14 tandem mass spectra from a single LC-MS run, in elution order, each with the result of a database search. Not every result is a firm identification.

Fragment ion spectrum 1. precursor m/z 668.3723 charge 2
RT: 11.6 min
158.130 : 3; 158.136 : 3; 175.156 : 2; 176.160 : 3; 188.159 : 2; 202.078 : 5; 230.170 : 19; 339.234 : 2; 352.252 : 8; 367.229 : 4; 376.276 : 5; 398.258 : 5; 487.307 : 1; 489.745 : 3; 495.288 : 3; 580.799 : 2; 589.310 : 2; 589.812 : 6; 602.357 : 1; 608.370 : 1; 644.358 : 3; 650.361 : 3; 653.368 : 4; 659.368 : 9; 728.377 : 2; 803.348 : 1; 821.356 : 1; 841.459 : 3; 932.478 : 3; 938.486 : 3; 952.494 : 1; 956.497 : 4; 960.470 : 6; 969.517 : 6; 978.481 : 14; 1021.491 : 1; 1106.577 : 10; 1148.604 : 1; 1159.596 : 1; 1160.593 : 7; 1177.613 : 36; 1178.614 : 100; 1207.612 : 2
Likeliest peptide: [TMT6plex]-HQIGSGEK[TMT6plex] + a sodium ion in place of a proton (+21.982 Da) (site open)
Match probability: 40%
Alternative assignments: other, 60%
Ion assignments: 230.170 -> cleaved tag, 339.234 -> a1, 367.229 -> b1, 376.276 -> y1, 495.288 -> b2, 608.370 -> b3, 659.368 -> p-H2O 2+, 728.377 -> y5, 841.459 -> y6, 932.478 -> a7, 952.494 -> y7-NH3, 960.470 -> b7, 969.517 -> y7

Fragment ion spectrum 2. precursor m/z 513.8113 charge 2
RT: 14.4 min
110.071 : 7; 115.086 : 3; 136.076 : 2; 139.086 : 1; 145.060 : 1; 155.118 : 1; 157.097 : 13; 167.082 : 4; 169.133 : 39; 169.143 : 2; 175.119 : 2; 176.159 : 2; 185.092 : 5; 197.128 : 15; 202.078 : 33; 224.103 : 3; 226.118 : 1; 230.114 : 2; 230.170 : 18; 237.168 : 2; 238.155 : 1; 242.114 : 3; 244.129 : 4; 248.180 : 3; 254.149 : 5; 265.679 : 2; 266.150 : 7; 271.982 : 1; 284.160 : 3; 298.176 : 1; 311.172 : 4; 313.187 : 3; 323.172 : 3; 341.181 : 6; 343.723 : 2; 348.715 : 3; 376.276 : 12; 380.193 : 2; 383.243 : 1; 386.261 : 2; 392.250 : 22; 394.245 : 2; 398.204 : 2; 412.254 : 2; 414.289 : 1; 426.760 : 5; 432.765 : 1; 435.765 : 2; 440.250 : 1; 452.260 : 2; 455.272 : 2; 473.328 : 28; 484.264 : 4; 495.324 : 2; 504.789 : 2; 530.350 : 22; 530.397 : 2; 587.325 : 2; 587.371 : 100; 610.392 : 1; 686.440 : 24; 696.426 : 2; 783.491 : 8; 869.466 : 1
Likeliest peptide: VGSPVGGPK[TMT6plex]
Match probability: 99%
Alternative assignments: none
Ion assignments: 139.086 -> b2-H2O, 145.060 -> internal GS, 157.097 -> b2, 167.082 -> internal SP-H2O, 169.133 -> internal PV-CO, 185.092 -> internal SP, 197.128 -> internal PV, 224.103 -> internal GSP-H2O, 226.118 -> b3-H2O, 230.170 -> cleaved tag, 242.114 -> internal GSP, 244.129 -> b3, 254.149 -> internal PVG, 266.150 -> internal SPV-H2O, 284.160 -> internal SPV, 311.172 -> internal PVGG, 313.187 -> a4, 323.172 -> b4-H2O, 341.181 -> b4, 343.723 -> y5 2+, 376.276 -> y1, 392.250 -> y6 2+, 412.254 -> a5, 426.760 -> y7-H2O 2+, 435.765 -> y7 2+, 440.250 -> b5, 455.272 -> y8-H2O 2+, 473.328 -> y2, 530.350 -> y3, 587.371 -> y4, 686.440 -> y5, 783.491 -> y6

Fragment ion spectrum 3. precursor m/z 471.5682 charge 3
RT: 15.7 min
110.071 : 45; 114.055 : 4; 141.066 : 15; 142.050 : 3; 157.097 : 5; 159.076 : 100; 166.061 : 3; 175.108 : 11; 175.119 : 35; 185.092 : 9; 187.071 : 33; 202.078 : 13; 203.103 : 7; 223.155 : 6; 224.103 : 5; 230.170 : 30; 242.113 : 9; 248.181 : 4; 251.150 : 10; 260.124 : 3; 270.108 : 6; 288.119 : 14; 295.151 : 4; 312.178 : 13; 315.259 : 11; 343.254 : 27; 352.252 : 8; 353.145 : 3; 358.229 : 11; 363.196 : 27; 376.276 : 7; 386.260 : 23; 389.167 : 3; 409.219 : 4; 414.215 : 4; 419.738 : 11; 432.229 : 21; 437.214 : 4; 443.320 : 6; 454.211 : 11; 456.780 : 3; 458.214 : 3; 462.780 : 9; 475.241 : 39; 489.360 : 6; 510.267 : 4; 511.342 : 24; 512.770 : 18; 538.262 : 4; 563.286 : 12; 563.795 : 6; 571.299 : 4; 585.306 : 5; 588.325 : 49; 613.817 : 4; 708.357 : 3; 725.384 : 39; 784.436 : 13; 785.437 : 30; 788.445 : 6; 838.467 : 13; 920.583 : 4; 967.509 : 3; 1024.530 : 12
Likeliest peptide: DATTGELHLYHR
Match probability: 99%
Alternative assignments: none
Ion assignments: 110.071 -> immonium H, 159.076 -> a2, 175.108 -> internal TT-CO, 175.119 -> y1, 185.092 -> internal TT-H2O, 187.071 -> b2, 203.103 -> internal TT, 223.155 -> internal LH-CO, 251.150 -> internal LH, 260.124 -> a3, 270.108 -> b3-H2O, 288.119 -> b3, 295.151 -> y2-NH3, 312.178 -> y2, 363.196 -> y5 2+, 389.167 -> b4, 414.215 -> internal HLY, 419.738 -> y6 2+, 437.214 -> internal GELH, 458.214 -> y3-NH3, 475.241 -> y3, 512.770 -> y8 2+, 571.299 -> y4-NH3, 588.325 -> y4, 613.817 -> y10 2+, 708.357 -> y5-NH3, 725.384 -> y5, 838.467 -> y6, 967.509 -> y7, 1024.530 -> y8

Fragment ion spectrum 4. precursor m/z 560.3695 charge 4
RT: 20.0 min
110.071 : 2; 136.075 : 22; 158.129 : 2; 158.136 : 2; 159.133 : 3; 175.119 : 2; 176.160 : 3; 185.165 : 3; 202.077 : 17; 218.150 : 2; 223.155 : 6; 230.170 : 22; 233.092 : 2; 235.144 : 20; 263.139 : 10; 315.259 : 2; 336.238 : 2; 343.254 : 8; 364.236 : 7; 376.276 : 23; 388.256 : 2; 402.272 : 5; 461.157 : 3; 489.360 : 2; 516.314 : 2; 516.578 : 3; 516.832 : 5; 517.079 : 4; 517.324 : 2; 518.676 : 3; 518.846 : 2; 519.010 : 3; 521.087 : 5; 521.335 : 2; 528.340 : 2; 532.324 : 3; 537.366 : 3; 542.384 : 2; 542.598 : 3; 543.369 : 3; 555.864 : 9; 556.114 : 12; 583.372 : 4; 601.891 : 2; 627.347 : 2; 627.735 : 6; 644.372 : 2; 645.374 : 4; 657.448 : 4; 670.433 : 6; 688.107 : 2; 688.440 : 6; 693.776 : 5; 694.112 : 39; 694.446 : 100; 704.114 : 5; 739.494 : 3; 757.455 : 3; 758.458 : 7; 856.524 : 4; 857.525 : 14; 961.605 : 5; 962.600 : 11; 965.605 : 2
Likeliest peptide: [TMT6plex]-K[TMT6plex]K[TMT6plex]EEK[TMT6plex]PALK[TMT6plex] plus a sodium ion in place of a proton (+21.982 Da), site not determined
Match probability: 40%
Alternative assignments: other, 60%
Ion assignments: 230.170 -> cleaved tag, 376.276 -> y1, 489.360 -> y2, 537.366 -> b3 2+, 542.384 -> y3-H2O, 543.369 -> y3-NH3, 555.864 -> p-H2O 4+, 556.114 -> p-NH3 4+, 583.372 -> y6 2+, 657.448 -> y4

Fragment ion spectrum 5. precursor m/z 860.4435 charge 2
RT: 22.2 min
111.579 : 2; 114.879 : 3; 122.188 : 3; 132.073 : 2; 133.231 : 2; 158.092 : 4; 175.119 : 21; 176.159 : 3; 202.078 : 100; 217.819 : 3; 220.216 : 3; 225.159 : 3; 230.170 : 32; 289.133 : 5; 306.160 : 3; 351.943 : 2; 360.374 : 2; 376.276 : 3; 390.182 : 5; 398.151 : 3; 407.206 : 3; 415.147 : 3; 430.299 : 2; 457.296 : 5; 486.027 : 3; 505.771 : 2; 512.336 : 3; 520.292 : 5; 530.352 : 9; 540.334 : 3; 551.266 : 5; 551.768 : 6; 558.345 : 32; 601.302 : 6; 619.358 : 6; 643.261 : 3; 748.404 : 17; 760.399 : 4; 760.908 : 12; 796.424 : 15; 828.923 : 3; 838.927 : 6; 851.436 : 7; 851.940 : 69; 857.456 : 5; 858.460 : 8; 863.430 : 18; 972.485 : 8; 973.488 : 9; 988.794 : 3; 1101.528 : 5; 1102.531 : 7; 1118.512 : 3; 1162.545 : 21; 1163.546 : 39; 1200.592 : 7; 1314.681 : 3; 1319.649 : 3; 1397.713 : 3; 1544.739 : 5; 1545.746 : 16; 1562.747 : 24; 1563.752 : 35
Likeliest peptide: EAK[TMT6plex]PSDDEVLTMR
Match probability: 99%
Alternative assignments: none
Ion assignments: 158.092 -> y1-NH3, 175.119 -> y1, 230.170 -> cleaved tag, 289.133 -> y2-NH3, 306.160 -> y2, 390.182 -> y3-NH3, 407.206 -> y3, 415.147 -> internal PSDD, 520.292 -> y4, 530.352 -> a3, 540.334 -> b3-H2O, 551.266 -> b8 2+, 551.768 -> b8 2+ iso1, 558.345 -> b3, 619.358 -> y5, 643.261 -> internal PSDDEV, 748.404 -> y6, 760.399 -> y11 2+, 851.436 -> p-H2O 2+, 857.456 -> b6, 863.430 -> y7, 972.485 -> b7, 973.488 -> b7 iso1, 1101.528 -> b8, 1162.545 -> y10, 1200.592 -> b9, 1397.713 -> b11-NH3

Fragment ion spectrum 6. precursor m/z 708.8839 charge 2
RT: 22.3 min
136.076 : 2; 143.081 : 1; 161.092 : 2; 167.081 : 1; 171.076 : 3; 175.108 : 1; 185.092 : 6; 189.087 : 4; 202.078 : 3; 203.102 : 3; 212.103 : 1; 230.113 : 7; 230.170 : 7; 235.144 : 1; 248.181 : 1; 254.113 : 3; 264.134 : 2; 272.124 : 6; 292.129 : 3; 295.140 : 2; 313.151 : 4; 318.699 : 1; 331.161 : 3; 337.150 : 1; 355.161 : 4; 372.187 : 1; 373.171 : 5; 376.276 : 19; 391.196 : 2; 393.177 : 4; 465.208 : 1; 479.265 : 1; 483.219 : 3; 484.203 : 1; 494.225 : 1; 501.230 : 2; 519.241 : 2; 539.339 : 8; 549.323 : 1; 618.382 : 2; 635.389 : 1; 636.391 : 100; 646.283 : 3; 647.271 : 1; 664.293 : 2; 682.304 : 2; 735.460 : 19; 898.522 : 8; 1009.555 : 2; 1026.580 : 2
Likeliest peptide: STTTQYVPYK[TMT6plex]
Match probability: 99%
Alternative assignments: none
Ion assignments: 136.076 -> immonium Y, 161.092 -> a2, 171.076 -> b2-H2O, 175.108 -> internal TT-CO, 185.092 -> internal TT-H2O, 189.087 -> b2, 203.102 -> internal TT, 212.103 -> internal TQ-H2O, 230.113 -> internal TQ, 230.170 -> cleaved tag, 264.134 -> internal QY-CO, 272.124 -> b3-H2O, 292.129 -> internal QY, 313.151 -> internal TTQ-H2O, 331.161 -> internal TTQ, 373.171 -> b4-H2O, 376.276 -> y1, 391.196 -> internal QYV, 393.177 -> internal TQY, 494.225 -> internal TTQY, 501.230 -> b5-H2O, 519.241 -> b5, 539.339 -> y2, 618.382 -> y3-H2O, 636.391 -> y3, 664.293 -> b6-H2O, 682.304 -> b6, 735.460 -> y4, 898.522 -> y5, 1009.555 -> y6-NH3, 1026.580 -> y6

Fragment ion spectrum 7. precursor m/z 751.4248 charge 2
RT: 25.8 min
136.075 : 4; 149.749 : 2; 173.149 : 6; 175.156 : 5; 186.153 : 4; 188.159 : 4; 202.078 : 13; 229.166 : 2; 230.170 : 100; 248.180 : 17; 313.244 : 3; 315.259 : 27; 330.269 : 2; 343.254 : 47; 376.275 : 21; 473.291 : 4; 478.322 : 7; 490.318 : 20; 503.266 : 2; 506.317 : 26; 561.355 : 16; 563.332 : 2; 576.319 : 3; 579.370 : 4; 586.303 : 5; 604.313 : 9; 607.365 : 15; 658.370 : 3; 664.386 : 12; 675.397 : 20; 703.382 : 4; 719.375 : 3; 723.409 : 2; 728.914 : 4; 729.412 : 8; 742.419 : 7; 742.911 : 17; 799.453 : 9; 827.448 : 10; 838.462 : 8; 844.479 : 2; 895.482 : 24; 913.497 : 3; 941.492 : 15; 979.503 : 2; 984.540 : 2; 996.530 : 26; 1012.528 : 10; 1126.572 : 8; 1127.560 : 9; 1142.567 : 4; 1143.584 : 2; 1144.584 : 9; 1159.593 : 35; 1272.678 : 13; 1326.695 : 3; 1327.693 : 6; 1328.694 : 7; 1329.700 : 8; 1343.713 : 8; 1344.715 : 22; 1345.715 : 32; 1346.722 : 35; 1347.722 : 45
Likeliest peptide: [TMT6plex]-LYTGYNANK[TMT6plex]
Match probability: 99%
Alternative assignments: none
Peptide ends: one end was not made by the enzyme
Ion assignments: 136.075 -> immonium Y, 230.170 -> cleaved tag, 315.259 -> a1, 343.254 -> b1, 376.275 -> y1, 473.291 -> y2-NH3, 478.322 -> a2, 490.318 -> y2, 506.317 -> b2, 561.355 -> y3, 579.370 -> a3, 607.365 -> b3, 658.370 -> y4-NH3, 664.386 -> b4, 675.397 -> y4, 742.419 -> p-H2O 2+, 742.911 -> p-NH3 2+, 799.453 -> a5, 827.448 -> b5, 838.462 -> y5, 895.482 -> y6, 913.497 -> a6, 941.492 -> b6, 979.503 -> y7-NH3, 984.540 -> a7, 996.530 -> y7, 1012.528 -> b7, 1126.572 -> b8, 1142.567 -> y8-NH3, 1159.593 -> y8

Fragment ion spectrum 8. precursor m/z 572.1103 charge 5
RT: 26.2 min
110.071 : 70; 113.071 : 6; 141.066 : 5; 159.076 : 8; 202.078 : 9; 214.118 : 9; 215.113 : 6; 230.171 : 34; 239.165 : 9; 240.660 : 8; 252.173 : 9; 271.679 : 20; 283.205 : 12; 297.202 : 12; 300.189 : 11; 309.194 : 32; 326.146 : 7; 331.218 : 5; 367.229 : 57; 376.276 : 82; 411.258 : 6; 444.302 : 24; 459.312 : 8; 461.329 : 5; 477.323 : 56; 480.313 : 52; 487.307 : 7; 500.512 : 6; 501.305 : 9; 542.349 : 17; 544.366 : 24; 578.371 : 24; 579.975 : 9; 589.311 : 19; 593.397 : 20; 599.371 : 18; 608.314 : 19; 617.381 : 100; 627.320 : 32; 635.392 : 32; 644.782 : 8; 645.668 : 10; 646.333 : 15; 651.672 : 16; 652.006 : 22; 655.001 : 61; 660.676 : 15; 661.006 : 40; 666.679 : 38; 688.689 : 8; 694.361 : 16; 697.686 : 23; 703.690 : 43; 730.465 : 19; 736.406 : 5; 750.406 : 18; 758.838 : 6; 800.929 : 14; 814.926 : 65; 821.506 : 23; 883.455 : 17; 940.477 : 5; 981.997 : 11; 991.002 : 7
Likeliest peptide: [TMT6plex]-HILLDTYREEEHGGTQIGTTK[TMT6plex]
Match probability: 99%
Alternative assignments: none
Peptide ends: one end was not made by the enzyme
Ion assignments: 110.071 -> immonium H, 141.066 -> internal GT-H2O, 159.076 -> internal GT, 230.171 -> cleaved tag, 239.165 -> y2 2+, 240.660 -> b2 2+, 297.202 -> b3 2+, 309.194 -> y4-H2O 2+, 367.229 -> b1, 376.276 -> y1, 411.258 -> b5 2+, 459.312 -> y2-H2O, 477.323 -> y2, 480.313 -> b2, 578.371 -> y3, 589.311 -> b12 3+, 593.397 -> b3, 608.314 -> b13 3+, 617.381 -> y4-H2O, 627.320 -> b14 3+, 635.392 -> y4, 645.668 -> y15 3+, 661.006 -> b15 3+, 703.690 -> b16 3+, 730.465 -> y5-H2O, 750.406 -> b10 2+, 814.926 -> b11 2+, 821.506 -> b5, 883.455 -> b12 2+, 940.477 -> b14 2+, 981.997 -> b15-H2O 2+, 991.002 -> b15 2+

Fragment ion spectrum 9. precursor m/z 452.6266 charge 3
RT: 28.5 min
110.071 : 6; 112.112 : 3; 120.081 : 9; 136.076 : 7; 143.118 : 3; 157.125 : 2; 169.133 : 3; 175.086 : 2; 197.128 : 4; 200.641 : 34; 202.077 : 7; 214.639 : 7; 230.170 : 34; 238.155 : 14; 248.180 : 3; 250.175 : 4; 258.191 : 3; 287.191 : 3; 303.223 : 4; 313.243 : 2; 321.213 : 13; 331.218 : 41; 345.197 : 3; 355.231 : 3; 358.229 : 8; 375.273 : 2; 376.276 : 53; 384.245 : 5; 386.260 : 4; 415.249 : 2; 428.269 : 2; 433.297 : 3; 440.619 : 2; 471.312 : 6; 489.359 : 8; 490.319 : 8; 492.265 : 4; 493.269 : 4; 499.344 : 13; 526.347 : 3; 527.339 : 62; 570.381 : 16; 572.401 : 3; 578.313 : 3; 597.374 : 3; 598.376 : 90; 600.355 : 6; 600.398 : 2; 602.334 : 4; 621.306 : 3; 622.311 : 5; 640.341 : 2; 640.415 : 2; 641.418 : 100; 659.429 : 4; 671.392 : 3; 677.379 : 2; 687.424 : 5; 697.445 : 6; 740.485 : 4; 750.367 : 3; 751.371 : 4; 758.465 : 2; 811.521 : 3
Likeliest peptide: [TMT6plex]-TPVAVST[Dehydrated]IK[TMT6plex]
Match probability: 70%
Alternative assignments: [TMT6plex]-TPVAVS[Dehydrated]TIK[TMT6plex], 15%
Ion assignments for the leading candidate: 169.133 -> internal PV-CO, 197.128 -> internal PV, 230.170 -> cleaved tag, 303.223 -> a1, 321.213 -> y4-H2O 2+, 331.218 -> b1, 376.276 -> y1, 428.269 -> b2, 489.359 -> y2, 499.344 -> a3, 527.339 -> b3, 570.381 -> a4, 572.401 -> y3, 598.376 -> b4, 641.418 -> y4-H2O, 659.429 -> y4, 697.445 -> b5, 740.485 -> y5-H2O, 811.521 -> y6-H2O

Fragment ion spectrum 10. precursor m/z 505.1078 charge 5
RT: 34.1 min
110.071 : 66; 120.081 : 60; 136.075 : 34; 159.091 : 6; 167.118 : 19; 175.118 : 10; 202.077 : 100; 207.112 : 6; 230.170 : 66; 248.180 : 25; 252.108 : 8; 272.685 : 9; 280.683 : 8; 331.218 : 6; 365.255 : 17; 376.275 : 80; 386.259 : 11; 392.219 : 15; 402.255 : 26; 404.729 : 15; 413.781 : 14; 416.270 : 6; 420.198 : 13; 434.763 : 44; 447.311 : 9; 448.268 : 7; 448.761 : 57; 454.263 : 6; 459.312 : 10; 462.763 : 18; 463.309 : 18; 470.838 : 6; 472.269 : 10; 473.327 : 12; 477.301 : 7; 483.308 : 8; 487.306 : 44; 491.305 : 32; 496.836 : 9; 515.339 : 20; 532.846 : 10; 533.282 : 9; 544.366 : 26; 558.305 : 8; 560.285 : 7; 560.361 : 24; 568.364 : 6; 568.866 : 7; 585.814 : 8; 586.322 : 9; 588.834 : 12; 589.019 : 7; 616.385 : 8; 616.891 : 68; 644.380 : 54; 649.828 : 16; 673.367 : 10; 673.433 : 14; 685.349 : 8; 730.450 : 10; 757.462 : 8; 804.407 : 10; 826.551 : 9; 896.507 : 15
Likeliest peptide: [TMT6plex]-TAIEIPAHNIPAFK[TMT6plex]PSK[TMT6plex]
Match probability: 99%
Alternative assignments: none
Peptide ends: one end was not made by the enzyme
Ion assignments: 110.071 -> immonium H, 120.081 -> immonium F, 230.170 -> cleaved tag, 252.108 -> internal HN, 280.683 -> y3 2+, 331.218 -> b1, 376.275 -> y1, 402.255 -> b2, 420.198 -> internal PAHN, 459.312 -> y4 2+, 463.309 -> y2, 487.306 -> y9 3+, 515.339 -> b3, 532.846 -> y5 2+, 533.282 -> internal PAHNI, 560.361 -> y3, 568.364 -> y6 2+, 568.866 -> y6 2+ iso1, 588.834 -> b9 2+, 589.019 -> y12 3+, 616.385 -> a4, 616.891 -> y7 2+, 644.380 -> b4, 673.433 -> y8 2+, 730.450 -> y9 2+, 757.462 -> b5

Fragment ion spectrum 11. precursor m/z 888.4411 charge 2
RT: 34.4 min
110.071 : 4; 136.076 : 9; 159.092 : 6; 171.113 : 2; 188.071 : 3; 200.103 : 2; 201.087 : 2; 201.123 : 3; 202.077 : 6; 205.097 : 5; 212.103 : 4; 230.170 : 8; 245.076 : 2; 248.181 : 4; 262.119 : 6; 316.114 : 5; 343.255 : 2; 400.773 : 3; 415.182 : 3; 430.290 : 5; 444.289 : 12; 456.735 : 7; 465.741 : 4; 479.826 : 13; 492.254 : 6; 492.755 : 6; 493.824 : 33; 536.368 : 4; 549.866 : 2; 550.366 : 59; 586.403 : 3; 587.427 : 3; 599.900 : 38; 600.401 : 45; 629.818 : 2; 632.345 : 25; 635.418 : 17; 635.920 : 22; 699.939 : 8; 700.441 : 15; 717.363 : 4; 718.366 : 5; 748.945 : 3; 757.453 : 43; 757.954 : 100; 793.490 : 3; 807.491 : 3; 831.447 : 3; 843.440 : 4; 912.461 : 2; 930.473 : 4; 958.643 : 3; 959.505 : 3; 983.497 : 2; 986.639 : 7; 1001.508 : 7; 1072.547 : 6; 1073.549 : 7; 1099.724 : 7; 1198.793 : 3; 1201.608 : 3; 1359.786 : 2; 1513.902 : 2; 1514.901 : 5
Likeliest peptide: [TMT6plex]-LSSDPNSAAQGGSLGW
Match probability: 90%
Alternative assignments: none
Peptide ends: one end was not made by the enzyme
Ion assignments: 159.092 -> immonium W, 205.097 -> y1, 230.170 -> cleaved tag, 262.119 -> y2, 343.255 -> b1, 430.290 -> b2, 632.345 -> b4, 843.440 -> b6, 912.461 -> b7-H2O, 930.473 -> b7, 983.497 -> b8-H2O, 1001.508 -> b8, 1072.547 -> b9, 1073.549 -> b9 iso1

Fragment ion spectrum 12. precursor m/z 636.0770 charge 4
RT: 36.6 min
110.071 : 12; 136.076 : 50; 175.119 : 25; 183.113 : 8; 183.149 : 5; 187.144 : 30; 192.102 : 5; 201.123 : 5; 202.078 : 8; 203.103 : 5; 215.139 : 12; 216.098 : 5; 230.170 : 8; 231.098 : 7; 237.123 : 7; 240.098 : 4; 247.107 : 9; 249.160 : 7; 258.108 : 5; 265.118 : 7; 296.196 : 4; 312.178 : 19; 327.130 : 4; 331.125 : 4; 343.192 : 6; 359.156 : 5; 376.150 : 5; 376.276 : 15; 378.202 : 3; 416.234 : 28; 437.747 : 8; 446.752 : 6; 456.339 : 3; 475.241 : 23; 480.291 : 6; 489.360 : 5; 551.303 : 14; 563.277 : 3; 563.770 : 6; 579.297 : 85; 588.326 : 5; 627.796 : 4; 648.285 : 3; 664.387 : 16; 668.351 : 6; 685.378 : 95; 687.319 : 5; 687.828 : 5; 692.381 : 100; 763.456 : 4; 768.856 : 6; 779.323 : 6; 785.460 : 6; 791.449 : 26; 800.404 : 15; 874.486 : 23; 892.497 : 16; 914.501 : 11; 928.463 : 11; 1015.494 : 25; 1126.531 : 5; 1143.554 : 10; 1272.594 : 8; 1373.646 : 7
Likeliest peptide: [TMT6plex]-GEYLVTLYTEQSQDPIYHR
Match probability: 99%
Alternative assignments: none
Peptide ends: one end was not made by the enzyme
Ion assignments: 110.071 -> immonium H, 136.076 -> immonium Y, 175.119 -> y1, 183.113 -> internal VT-H2O, 187.144 -> internal TL-CO, 201.123 -> internal VT, 203.103 -> internal TE-CO, 215.139 -> internal TL, 216.098 -> internal QS, 230.170 -> cleaved tag, 231.098 -> internal TE, 237.123 -> internal YT-CO, 240.098 -> internal EQ-H2O, 247.107 -> internal YT-H2O, 258.108 -> internal EQ, 265.118 -> internal YT, 312.178 -> y2, 331.125 -> internal SQD, 343.192 -> y5 2+, 359.156 -> internal TEQ, 378.202 -> internal TLY, 416.234 -> b2, 475.241 -> y3, 551.303 -> a3, 563.277 -> y9-H2O 2+, 563.770 -> y9-NH3 2+, 579.297 -> b3, 588.326 -> y4, 627.796 -> y10-H2O 2+, 664.387 -> a4, 668.351 -> y5-NH3, 685.378 -> y5, 687.319 -> y11 2+, 692.381 -> b4, 763.456 -> a5, 768.856 -> y12 2+, 791.449 -> b5, 800.404 -> y6, 874.486 -> b6-H2O, 892.497 -> b6, 928.463 -> y7, 1015.494 -> y8, 1126.531 -> y9-NH3, 1143.554 -> y9, 1272.594 -> y10, 1373.646 -> y11

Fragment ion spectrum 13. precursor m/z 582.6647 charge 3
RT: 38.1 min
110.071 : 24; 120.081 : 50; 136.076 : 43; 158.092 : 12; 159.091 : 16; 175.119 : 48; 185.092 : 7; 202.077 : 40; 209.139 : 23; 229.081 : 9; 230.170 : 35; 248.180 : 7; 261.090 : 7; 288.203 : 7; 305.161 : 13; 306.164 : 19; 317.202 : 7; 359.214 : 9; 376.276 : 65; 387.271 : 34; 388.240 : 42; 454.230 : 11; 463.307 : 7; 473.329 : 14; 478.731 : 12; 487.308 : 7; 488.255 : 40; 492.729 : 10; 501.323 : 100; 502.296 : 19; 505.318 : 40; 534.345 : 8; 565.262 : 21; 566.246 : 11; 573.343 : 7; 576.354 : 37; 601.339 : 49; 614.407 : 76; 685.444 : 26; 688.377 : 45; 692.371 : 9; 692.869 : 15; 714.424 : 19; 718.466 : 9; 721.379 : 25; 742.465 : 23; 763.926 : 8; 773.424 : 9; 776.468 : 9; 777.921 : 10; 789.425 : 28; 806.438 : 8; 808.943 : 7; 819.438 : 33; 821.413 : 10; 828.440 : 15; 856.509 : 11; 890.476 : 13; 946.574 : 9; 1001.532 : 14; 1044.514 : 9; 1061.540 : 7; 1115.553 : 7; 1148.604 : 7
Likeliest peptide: [TMT6plex]-SAILAGNTTWDVLR
Match probability: 99%
Alternative assignments: none
Peptide ends: one end was not made by the enzyme
Ion assignments: 158.092 -> y1-NH3, 159.091 -> immonium W, 175.119 -> y1, 230.170 -> cleaved tag, 288.203 -> y2, 317.202 -> b1, 387.271 -> y3, 388.240 -> b2, 473.329 -> a3, 501.323 -> b3, 502.296 -> y4, 614.407 -> b4, 685.444 -> b5, 688.377 -> y5, 742.465 -> b6, 789.425 -> y6, 856.509 -> b7, 890.476 -> y7, 1044.514 -> y9-NH3, 1061.540 -> y9, 1115.553 -> y10-NH3

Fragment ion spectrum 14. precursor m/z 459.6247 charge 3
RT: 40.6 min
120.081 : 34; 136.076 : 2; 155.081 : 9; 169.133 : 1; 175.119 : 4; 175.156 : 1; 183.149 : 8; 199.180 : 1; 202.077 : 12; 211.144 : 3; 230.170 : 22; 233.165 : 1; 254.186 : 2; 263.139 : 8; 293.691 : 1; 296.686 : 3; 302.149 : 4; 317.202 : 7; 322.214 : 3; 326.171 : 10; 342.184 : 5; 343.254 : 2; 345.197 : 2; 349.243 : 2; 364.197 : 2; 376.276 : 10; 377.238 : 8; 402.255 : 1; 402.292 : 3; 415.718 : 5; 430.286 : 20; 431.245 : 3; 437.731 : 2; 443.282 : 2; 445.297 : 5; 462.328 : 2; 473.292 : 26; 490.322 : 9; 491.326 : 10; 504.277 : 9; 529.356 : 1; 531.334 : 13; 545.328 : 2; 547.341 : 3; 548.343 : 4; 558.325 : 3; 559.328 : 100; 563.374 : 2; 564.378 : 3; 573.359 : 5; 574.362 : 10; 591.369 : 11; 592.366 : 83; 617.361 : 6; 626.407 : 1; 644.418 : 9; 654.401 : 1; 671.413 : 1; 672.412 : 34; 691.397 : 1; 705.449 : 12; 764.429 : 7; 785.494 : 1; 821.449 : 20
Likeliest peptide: [TMT6plex]-SLEIIFS[Dehydrated]K[TMT6plex]
Match probability: 90%
Alternative assignments: none
Ion assignments: 120.081 -> immonium F, 230.170 -> cleaved tag, 296.686 -> y3 2+, 317.202 -> b1, 376.276 -> y1, 402.292 -> a2, 430.286 -> b2, 445.297 -> y2, 531.334 -> a3, 559.328 -> b3, 592.366 -> y3, 644.418 -> a4, 654.401 -> b4-H2O, 672.412 -> b4, 705.449 -> y4, 785.494 -> b5

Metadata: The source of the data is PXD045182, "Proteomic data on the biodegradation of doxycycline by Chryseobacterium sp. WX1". The sample is from Chryseobacterium sp. P567. Conditions of this sample: strain: WX1; material: cells; time: 24 h; medium: doxycycline degradation medium. Protease used: trypsin. Which instrument and fragmentation? Orbitrap Exploris 480 and HCD.